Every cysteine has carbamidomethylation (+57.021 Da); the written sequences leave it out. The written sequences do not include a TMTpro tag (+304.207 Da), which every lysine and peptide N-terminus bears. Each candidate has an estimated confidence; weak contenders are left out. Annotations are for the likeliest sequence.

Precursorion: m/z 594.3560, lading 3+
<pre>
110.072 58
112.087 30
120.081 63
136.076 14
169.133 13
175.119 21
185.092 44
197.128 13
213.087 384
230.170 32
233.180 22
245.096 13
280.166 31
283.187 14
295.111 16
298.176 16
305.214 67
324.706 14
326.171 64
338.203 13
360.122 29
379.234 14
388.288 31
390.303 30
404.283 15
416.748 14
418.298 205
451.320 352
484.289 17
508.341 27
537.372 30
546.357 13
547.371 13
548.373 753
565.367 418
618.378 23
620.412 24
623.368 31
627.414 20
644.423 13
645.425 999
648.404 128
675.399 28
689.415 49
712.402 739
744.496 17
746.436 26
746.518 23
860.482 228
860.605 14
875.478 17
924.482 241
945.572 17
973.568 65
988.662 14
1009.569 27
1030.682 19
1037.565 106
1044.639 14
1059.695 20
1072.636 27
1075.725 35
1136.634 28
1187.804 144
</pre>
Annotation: 120.08 is imm(F), 169.13 is int(VP-CO), 185.09 is int(PN[+0.9840]-CO), 197.13 is int(VP), 213.09 is int(PN[+0.9840]), 245.10 is int(M[+15.9949]P), 295.11 is int(FM[+15.9949]), 305.21 is intact tag, 326.17 is int(PN[+0.9840]L), 360.12 is int(M[+15.9949]PN[+0.9840]), 390.30 is a1, 418.30 is b1, 451.32 is y1, 537.37 is a2, 548.37 is y2, 565.37 is b2, 627.41 is y3-H2O, 645.43 is y3, 648.40 is b3-CH4SO, 712.40 is b3, 744.50 is y4, 860.48 is b5-CH4SO, 924.48 is b5, 973.57 is b6-CH4SO, 1009.57 is a6, 1037.57 is b6, 1072.64 is b7-CH4SO, 1136.63 is b7
Sequence: LFM[+15.9949]PN[+0.9840]LVPPK
Estimated confidence: 98%
Runners-up: -
Modifications: oxidation on M3 and deamidation on N5; Elemental formula: C72[13C]14H139N13[15N]4O20S; Error: +0.4 ppm; Matched intensity: 85%; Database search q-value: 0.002; From protein: Troponin T, cardiac muscle isoform X1 (TNNT2, A0A9F2N9I6); Species: Python bivittatus; Observed mass: 1780.046 Da; Residues whose order the peaks leave open: P4-N5

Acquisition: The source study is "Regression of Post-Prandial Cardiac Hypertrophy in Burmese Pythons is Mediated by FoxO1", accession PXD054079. The biological source of the sample is Python bivittatus. Recorded for this sample: material: heart ventricle tissue; mixed: pooled feeding timepoints (TMT multiplex). The digesting enzyme was trypsin. The instrument was Q Exactive HF-X. Note that fragments of known charge are reported as if singly charged.